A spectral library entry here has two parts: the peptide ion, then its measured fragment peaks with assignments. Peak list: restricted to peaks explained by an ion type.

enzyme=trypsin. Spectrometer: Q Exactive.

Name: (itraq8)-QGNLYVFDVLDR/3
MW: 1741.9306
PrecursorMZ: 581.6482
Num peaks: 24
101.071 9 imm. Q
136.076 100 imm. Y
158.093 3 y(1)-17
175.119 39 y(1)
235.107 3 internal-FD-28
263.104 3 internal-FD
290.146 3 y(2)
305.209 19 intact tag
362.171 12 internal-VFD
403.231 4 y(3)
433.267 21 b(1)
490.286 5 b(2)
502.297 24 y(4)
576.347 3 a(3)
604.331 54 b(3)
617.328 16 y(5)
618.318 3 y(10)-18(2+)
689.421 9 a(4)
700.392 3 b(4)-17
717.413 31 b(4)
764.393 36 y(6)
863.459 20 y(7)
880.476 13 b(5)
1026.528 4 y(8)
Match confidence: confident, 99%

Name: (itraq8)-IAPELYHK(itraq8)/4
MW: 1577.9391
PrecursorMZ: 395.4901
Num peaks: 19
102.055 4 imm. E
110.071 100 imm. H
136.075 57 imm. Y
294.690 64 y(2)(2+)
298.139 15 internal-APE
305.208 58 intact tag
340.185 39 internal-PEL
364.209 18 y(6)(3+)
376.218 12 y(3)(2+)
390.297 14 a(1)
418.292 89 b(1)
432.760 11 y(4)(2+)
451.314 92 y(1)
488.279 12 y(5)-18(2+)
489.331 10 b(2)
497.285 13 y(5)(2+)
545.809 23 y(6)(2+)
588.373 48 y(2)
751.436 20 y(3)
Match confidence: confident, 99%

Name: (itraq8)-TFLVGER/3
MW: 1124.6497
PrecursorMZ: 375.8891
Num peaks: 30
102.055 8 imm. E
112.087 11 imm. R-17
129.103 2 internal-VG-28
129.113 2 imm. R
157.097 11 internal-VG
157.108 2 y(1)-18
158.092 30 y(1)-17
159.076 14 internal-GE-28
175.119 88 y(1)
185.165 12 internal-LV-28
187.071 17 internal-GE
213.160 2 internal-LV
233.165 12 internal-FL-28
261.160 3 internal-FL
286.141 4 internal-VGE
287.135 7 y(2)-17
304.161 8 y(2)
344.155 24 y(3)-17
361.183 85 y(3)
378.261 2 a(1)
406.256 40 b(1)
443.225 13 y(4)-17
460.251 100 y(4)
525.331 20 a(2)
535.314 20 b(2)-18
553.325 41 b(2)
573.334 28 y(5)
638.416 3 a(3)
666.408 8 b(3)
720.399 5 y(6)
Match confidence: confident, 99%